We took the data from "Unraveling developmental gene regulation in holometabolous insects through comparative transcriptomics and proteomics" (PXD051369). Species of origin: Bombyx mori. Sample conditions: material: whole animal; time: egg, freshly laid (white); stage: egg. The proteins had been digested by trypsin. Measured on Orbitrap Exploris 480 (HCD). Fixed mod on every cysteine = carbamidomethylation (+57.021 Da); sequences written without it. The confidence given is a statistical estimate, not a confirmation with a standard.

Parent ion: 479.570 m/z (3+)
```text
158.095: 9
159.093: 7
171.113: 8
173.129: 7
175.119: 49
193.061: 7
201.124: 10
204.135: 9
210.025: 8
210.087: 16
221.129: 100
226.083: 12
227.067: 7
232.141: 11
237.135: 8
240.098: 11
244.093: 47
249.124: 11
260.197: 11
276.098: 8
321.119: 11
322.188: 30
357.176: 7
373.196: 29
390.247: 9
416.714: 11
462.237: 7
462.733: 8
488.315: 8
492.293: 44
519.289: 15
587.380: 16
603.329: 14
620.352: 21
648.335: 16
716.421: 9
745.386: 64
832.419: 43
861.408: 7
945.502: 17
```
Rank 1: TFDQLSPEESKR
Probability: 0.99
Modified residues: none
Formula: C61H97N17O23
Explained intensity: 60%
Bond coverage: 8 of 11
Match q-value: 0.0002
Measured neutral mass: 1435.688 Da
Assigned peaks:
m/z 158.095: y1-NH3
m/z 173.129: internal LS-CO
m/z 175.119: y1
m/z 201.124: internal LS
m/z 221.129: a2
m/z 244.093: internal DQ
m/z 249.124: b2
m/z 357.176: internal DQL
m/z 373.196: y6^2+
m/z 390.247: y3
m/z 416.714: y7^2+
m/z 519.289: y4
m/z 648.335: y5
m/z 745.386: y6
m/z 832.419: y7
m/z 945.502: y8